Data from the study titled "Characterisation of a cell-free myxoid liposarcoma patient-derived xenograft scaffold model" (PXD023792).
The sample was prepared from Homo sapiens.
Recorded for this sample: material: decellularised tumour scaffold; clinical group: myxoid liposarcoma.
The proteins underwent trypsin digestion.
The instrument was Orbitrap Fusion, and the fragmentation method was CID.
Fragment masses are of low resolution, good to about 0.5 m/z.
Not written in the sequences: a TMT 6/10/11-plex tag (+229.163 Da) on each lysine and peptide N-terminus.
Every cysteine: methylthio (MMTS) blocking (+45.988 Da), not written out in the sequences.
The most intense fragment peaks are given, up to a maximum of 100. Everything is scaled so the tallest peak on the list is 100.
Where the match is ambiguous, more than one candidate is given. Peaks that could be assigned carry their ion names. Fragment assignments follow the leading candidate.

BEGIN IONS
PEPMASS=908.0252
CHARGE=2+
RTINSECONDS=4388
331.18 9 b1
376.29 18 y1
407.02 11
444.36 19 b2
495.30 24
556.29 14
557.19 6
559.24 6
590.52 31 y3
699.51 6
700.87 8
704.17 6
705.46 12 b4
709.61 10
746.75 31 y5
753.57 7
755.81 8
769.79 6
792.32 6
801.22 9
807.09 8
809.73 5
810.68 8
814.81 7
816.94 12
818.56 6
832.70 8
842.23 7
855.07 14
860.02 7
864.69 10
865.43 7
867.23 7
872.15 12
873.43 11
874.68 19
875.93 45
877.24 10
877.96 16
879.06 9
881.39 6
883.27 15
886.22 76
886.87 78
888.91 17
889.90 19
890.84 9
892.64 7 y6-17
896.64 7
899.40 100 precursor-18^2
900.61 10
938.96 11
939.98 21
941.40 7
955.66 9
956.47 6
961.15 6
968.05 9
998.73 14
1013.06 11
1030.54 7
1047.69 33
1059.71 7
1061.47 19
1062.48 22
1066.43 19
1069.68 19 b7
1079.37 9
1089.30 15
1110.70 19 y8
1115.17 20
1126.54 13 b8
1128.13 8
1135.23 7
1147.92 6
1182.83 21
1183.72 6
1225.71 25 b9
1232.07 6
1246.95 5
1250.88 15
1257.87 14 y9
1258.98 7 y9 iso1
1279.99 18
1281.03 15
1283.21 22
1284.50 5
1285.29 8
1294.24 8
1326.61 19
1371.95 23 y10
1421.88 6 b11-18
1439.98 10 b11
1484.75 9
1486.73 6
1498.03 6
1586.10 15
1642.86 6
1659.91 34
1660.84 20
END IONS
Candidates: {"TLNFSNYGVTLK": "near certain"}
Molecular formula: C78[13C]8H137N17[15N]2O23
Theoretical neutral mass: 1814.0344 Da
Explained intensity: 25%
Bond coverage: 8 of 11
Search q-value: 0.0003
Source protein: Metastasis-associated in colon cancer protein 1 (MACC1, Q6ZN28)
Protein positions: 547-558
Observed mass: 1814.036 Da
Residues the ladder does not order: S5-Y7, T10-L11